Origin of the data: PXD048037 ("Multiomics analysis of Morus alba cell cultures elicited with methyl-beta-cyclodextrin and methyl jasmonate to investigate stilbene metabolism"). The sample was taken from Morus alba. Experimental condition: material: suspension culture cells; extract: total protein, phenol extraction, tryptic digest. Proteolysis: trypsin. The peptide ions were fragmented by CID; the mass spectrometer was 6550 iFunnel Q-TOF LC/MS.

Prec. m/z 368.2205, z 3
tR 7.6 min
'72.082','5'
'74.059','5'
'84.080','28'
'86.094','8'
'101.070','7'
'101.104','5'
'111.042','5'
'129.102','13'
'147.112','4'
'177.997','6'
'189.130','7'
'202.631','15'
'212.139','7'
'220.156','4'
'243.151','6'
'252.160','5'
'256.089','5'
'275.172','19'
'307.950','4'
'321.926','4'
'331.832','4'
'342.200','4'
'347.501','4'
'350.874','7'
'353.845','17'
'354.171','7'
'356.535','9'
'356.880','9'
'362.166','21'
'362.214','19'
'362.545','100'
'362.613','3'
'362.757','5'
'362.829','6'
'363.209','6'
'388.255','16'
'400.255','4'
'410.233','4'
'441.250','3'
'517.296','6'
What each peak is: 147.112 y1 +K; 74.059 y1(2+); 275.172 y3 +GA; 388.255 y4 +L; 517.296 y5 +E; 129.102 b2(2+) +KK; 362.214 parent-H2O(3+); 362.545 parent-NH3(3+); 72.082 immonium V; 84.080 immonium K-NH3; 86.094 immonium L/I
Interpretation: KKVETELGAK
How sure: very strong, 99%
PTMs: none | Error: +0.3 ppm | Intensity explained: 54% | Bonds covered: 5 of 9 | Precursor neutral mass: 1101.640 Da